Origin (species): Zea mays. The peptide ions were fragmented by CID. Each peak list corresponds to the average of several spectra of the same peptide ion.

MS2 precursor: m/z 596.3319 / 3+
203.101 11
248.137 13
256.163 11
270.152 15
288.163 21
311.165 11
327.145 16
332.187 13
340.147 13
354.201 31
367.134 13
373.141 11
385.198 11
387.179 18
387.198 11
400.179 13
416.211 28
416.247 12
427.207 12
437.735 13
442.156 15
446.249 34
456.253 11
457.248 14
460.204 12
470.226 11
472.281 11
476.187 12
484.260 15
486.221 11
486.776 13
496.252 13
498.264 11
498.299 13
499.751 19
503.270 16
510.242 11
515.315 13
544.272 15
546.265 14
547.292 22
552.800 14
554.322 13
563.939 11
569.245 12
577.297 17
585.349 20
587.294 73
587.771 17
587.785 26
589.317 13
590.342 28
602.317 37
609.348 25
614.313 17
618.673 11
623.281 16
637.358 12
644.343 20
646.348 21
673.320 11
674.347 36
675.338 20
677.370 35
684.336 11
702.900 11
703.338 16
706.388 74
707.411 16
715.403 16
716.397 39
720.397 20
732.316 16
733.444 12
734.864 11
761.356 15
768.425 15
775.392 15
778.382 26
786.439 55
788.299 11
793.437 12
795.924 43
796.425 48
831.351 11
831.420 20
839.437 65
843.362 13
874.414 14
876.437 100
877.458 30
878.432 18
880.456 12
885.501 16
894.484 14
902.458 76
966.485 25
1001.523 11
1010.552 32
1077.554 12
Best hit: RPTTFLN[Deamidated]AVALGNVGAGK - fairly high
Modifications: deamidation on N7; Molecular formula: C79H131N23O24; Monoisotopic mass: 1785.9737 Da; Matched intensity: 16%; Order not fixed by the main ion series: R1-T4, F5-L6, G12-V14, G15-K18
Fragment annotation: 332.19 is y4, 416.21 is b7²⁺, 456.25 is b4, 602.32 is y7, 715.40 is y8, 716.40 is b6, 786.44 is y9, 831.42 is b7, 885.50 is y10, 902.46 is b8, 1001.52 is b9